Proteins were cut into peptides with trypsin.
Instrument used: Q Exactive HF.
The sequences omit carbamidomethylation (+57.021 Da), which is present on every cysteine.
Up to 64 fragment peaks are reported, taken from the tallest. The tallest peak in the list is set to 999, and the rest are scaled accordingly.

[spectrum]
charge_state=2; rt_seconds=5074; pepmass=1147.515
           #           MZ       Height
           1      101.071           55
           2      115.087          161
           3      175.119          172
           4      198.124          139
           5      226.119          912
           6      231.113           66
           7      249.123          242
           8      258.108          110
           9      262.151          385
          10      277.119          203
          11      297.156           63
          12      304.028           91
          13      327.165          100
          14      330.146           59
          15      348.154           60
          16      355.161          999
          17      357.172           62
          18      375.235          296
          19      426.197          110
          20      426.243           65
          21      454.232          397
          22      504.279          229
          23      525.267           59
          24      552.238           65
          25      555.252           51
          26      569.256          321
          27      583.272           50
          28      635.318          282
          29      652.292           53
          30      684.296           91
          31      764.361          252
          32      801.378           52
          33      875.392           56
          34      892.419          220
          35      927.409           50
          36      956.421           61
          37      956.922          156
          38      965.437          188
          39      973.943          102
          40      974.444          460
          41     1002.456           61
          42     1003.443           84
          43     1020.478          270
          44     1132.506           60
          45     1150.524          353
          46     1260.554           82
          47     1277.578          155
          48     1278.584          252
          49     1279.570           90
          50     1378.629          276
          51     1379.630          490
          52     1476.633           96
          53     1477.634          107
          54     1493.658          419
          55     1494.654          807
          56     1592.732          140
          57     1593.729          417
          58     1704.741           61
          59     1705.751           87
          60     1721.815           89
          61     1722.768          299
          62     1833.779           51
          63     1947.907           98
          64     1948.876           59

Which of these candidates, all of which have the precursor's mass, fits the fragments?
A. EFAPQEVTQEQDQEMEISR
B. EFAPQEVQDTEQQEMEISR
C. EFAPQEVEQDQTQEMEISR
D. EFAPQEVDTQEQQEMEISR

The answer is EFAPQEVDTQEQQEMEISR, option D. How many b and y ions match? 13 for A, 14 for B, 13 for C and 16 for D.

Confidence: 0.99
Matched peaks:
- y1, 175.119
- y2, 262.151
- y3, 375.235
- y4, 504.279
- y5, 635.318
- y6, 764.361
- y7, 892.419
- y8, 1020.478
- y10, 1277.578
- y11, 1378.629
- y12, 1493.658
- y13, 1592.732
- y16²⁺, 973.943
- b2, 277.119
- b3, 348.154
- b7, 801.378
- y7-NH3, 875.392
- y8-NH3, 1003.443
- y10-NH3, 1260.554
- y12-NH3, 1476.633
- y14-NH3, 1704.741
- y16-NH3²⁺, 965.437
- b3-H2O, 330.146
- b5-H2O, 555.252
- b6-H2O, 684.296
- a2, 249.123
- internal APQ, 297.156
- internal PQE, 355.161
- internal APQE, 426.197
- internal PQEV, 454.232
- internal PQEVD, 569.256
- immonium Q, 101.071
- y12-NH3 isotope, 1477.634
- y14-NH3 isotope, 1705.751